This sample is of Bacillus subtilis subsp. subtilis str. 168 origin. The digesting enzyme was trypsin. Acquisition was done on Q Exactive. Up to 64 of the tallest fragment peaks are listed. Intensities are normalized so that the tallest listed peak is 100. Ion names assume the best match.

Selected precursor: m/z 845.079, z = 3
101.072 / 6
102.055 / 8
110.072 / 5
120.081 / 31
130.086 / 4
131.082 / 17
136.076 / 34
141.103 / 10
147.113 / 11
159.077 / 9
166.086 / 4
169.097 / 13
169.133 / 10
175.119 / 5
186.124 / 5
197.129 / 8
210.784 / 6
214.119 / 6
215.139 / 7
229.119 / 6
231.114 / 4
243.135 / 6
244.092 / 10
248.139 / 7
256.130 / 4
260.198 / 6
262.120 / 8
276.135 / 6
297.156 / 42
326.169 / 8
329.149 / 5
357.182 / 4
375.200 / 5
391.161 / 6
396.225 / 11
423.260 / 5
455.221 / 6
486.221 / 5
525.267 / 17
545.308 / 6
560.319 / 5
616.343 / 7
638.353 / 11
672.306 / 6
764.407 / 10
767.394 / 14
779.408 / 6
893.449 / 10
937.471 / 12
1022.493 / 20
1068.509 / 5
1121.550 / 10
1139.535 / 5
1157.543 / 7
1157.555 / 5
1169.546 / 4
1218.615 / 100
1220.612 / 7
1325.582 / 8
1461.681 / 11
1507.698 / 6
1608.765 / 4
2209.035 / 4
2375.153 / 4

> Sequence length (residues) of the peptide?
It contains 22 residues.

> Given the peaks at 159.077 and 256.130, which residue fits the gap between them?
With a residue mass of 97.053, proline (P) matches the gap of 97.053.

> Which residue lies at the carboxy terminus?
Lysine [K].

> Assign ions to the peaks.
y1+ (147.11); y2+ (260.20); y3+ (423.26); y4+ (560.32); y6+ (764.41); y7+ (893.45); y8+ (1022.49); y9+ (1121.55); y10+ (1218.62); y12+ (1461.68); y13+ (1608.77); y19++ (1139.54); y20+ (2375.15); b2+ (159.08); b3+ (256.13); b5+ (455.22); y1-NH3+ (130.09); b11-NH3+ (1169.55); a2+ (131.08); internal-AP-CO (141.10); internal-AP (169.10); internal-PV-CO (169.13); internal-PV (197.13); internal-EI-CO (215.14); internal-VE (229.12); internal-EI (243.14); internal-NE (244.09); internal-FN (262.12); internal-PAQ (297.16); internal-EPV (326.17); internal-EFN (391.16); internal-PAQV (396.23); internal-PAQVE (525.27); internal-PAQVEI (638.35); immonium Q (101.07); immonium E (102.06); immonium H (110.07); immonium F (120.08); immonium Y (136.08)

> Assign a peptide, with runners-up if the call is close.
SAPAQVEIEFNEPVEEGFHYIK
P(correct): 99%
Not ruled out: none in contention